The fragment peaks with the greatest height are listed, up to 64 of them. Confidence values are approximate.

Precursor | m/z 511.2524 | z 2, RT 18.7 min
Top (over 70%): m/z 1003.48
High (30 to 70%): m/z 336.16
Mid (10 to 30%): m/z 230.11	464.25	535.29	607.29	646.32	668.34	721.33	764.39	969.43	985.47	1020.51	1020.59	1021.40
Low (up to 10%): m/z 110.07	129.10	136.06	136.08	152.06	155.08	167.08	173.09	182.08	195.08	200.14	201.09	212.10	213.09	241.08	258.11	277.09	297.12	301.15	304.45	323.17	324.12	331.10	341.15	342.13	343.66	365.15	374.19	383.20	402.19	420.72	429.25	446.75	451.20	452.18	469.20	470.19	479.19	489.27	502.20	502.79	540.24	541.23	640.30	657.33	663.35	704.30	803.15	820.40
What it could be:
1) QETQAKPGY (almost certain, 99%)
Mods: none; Molecular formula: C44H68N12O16; Share of listed intensity explained: 39%; Bonds covered: 6 of 8; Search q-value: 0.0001; From protein: Centrosome-associated protein 350 (CEP350, Q5VT06); Residues: 681-689; Protein's organism: Homo sapiens; Measured neutral mass: 1020.490 Da
Fragment ions: 136.08 imm Y, 182.08 y1, 230.11 a2, 241.08 b2-NH3, 258.11 b2, 301.15 int. TQA, 336.16 y3, 341.15 b3-H2O, 342.13 b3-NH3, 374.19 y7-NH3^2, 383.20 b7-H2O^2, 420.72 b8^2, 429.25 int. TQAK, 464.25 y4, 469.20 b4-H2O, 470.19 b4-NH3, 535.29 y5, 540.24 b5-H2O, 541.23 b5-NH3, 646.32 y6-NH3, 663.35 y6, 668.34 b6-H2O, 764.39 y7

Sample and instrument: The sample material stems from Homo sapiens. Sample details: material: primary tumor tissue (sigmoid colon); clinical group: colon adenocarcinoma; extract: HLA class I peptides (W6/32 immunoprecipitation). A protease was not used on the sample before the peptides were measured. Tandem mass spectra were obtained on Orbitrap Ascend.